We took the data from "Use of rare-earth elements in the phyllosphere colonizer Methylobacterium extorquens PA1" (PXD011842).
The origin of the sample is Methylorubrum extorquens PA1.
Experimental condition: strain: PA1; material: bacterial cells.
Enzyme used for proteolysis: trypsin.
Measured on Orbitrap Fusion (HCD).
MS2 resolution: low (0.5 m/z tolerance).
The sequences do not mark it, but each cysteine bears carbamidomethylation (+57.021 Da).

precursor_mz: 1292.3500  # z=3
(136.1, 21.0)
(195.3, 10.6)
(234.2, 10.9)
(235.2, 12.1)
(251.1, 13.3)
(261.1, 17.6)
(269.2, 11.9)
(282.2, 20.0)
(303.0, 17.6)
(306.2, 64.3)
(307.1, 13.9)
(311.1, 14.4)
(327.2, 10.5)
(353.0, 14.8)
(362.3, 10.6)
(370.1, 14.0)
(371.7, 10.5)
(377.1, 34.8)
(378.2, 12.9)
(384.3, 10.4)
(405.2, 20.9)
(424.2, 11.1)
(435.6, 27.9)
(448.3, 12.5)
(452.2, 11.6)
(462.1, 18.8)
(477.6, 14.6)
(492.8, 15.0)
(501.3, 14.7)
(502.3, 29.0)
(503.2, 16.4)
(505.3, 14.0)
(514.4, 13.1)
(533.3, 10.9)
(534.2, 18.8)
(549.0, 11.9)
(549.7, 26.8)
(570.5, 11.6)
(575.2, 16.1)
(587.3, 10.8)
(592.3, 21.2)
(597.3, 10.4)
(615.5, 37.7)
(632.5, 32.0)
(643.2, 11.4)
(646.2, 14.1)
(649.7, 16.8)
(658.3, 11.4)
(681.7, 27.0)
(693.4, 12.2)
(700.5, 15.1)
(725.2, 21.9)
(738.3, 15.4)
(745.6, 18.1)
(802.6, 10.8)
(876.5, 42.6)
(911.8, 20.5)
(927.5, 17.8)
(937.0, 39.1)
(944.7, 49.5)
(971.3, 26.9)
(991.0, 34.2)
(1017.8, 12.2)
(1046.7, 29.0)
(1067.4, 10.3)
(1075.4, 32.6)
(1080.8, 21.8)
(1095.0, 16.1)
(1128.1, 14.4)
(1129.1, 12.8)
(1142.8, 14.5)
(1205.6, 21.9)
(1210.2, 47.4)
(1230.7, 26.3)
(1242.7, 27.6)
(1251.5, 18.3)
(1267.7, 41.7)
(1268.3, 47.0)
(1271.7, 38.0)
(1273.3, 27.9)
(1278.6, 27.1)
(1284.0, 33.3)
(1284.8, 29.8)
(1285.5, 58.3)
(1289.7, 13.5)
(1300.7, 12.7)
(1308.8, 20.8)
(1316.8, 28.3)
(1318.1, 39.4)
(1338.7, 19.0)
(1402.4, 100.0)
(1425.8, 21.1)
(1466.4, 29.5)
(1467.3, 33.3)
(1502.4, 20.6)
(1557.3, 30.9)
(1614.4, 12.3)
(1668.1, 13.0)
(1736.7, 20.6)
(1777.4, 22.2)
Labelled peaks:
imm. Y 136.1
b3 306.2
b4 405.2
b5-H2O 501.3
b5-NH3 502.3
y10^2 549.0
b6-NH3 615.5
b6 632.5
b7 745.6
y16^2 876.5
b9 944.7
y19^2 991.0
y21^2 1128.1
y23^2 1267.7
y24^2 1316.8
y13 1425.8
y27^2 1466.4
Hits:
1. AAYVNLLQAEGLVDYFQAASPLDEISLLNIGSRPAR, probability 0.90
Modifications: none
Molecular formula: C174H276N46O54
Mass error: +0.4 ppm
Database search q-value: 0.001
From protein: Phosphoenolpyruvate carboxylase (ppc, A0A1S1P929)
Taxon: Methylorubrum extorquens
Residues the ladder does not order: A1-Y3, N5-L6, Q8-A9, E10-L12, D14-Y15, F16-Q17, A18-S20, P21-D23, E24-S26, L27-R36